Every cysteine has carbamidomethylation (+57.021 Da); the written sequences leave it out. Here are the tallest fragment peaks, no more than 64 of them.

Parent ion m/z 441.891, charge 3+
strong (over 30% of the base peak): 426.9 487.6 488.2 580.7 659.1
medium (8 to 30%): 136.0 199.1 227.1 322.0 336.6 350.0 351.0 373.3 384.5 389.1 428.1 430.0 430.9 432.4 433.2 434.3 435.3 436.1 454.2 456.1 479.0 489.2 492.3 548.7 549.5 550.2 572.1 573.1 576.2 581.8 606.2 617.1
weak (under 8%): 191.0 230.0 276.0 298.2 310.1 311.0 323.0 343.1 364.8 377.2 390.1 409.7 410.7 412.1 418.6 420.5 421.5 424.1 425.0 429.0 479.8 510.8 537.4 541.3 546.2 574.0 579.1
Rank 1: YWNDKEVLEK (99%)
PTMs: none
Formula: C61H90N14O19
Calculated monoisotopic mass: 1322.6507 Da
Intensity explained: 41%
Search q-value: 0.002
Observed mass: 1322.651 Da
Order not fixed by the main ion series: E9-K10
Ions assigned: 136.0 imm Y, 276.0 y2, 322.0 a2, 350.0 b2, 373.3 y6²⁺, 389.1 y3, 390.1 y3+i, 418.6 b6²⁺, 430.9 y7²⁺, 487.6 y8²⁺, 488.2 y4, 489.2 y4+i, 579.1 b4, 580.7 y9²⁺, 617.1 y5

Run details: The peptides come from proteins digested with trypsin. Fragmentation used: CID. Expect fragment mass errors of up to 0.5 m/z.